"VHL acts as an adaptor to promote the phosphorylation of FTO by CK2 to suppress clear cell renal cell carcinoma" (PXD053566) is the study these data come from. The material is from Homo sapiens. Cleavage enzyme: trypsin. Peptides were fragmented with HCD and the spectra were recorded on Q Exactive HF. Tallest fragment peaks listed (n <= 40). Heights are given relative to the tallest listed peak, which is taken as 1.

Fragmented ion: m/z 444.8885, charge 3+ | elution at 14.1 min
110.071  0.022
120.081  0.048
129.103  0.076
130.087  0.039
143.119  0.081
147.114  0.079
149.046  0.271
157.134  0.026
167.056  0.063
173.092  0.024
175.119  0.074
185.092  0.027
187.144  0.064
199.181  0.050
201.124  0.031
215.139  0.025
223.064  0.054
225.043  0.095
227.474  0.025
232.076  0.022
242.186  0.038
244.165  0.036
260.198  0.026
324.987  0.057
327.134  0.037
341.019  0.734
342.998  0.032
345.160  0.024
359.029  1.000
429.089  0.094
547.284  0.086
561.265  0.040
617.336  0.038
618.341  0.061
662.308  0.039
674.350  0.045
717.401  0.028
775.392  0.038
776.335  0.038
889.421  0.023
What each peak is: 147.11 [y1 +K], 345.16 [y5²⁺], 776.34 [y6 +S], 889.42 [y7 +L], 129.10 [y1-H2O], 130.09 [y1-NH3], 110.07 [H immonium]
Possible sequences:
- VC[+57.0215]ALLSC[+57.0215]TSH[+57.0215]K (0.35)
Neutral mass: 1331.644 Da